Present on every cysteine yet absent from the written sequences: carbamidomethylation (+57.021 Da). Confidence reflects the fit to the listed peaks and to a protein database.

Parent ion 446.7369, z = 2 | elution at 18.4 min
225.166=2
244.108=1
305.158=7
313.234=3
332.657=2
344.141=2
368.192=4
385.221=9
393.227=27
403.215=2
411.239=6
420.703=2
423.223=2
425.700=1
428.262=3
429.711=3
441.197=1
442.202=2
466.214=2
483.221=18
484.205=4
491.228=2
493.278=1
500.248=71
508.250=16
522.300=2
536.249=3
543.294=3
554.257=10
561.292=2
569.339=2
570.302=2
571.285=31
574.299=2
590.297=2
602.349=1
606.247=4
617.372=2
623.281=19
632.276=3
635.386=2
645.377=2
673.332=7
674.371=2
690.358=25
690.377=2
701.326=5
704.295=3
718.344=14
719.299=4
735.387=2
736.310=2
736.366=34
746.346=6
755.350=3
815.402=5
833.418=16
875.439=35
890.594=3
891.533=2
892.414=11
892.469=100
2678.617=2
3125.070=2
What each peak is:
892.47,parent
500.25,b4
736.37,y6
571.29,b5
393.23,y3
623.28,y5
483.22,b4-NH3
508.25,y4
554.26,b5-NH3
385.22,b3
305.16,y2-NH3
701.33,b6-NH3
606.25,y5-NH3
368.19,b3-NH3
543.29,a5
491.23,y4-NH3
Candidate: RLDDAFR - secure
PTMs: none
Formula: C38H61N13O12
Calculated monoisotopic mass: 891.4563 Da
Precursor mass error: +3.3 ppm
Intensity explained: 63%
Cleavages seen: 5 of 6
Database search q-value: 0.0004
Order not fixed by the main ion series: F6-R7

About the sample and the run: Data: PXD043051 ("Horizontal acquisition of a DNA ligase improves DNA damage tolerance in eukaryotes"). Sample from Adineta vaga. Experimental condition: material: whole animal soluble protein extract. The protease used was trypsin. The experiment used timsTOF Pro as its mass spectrometer.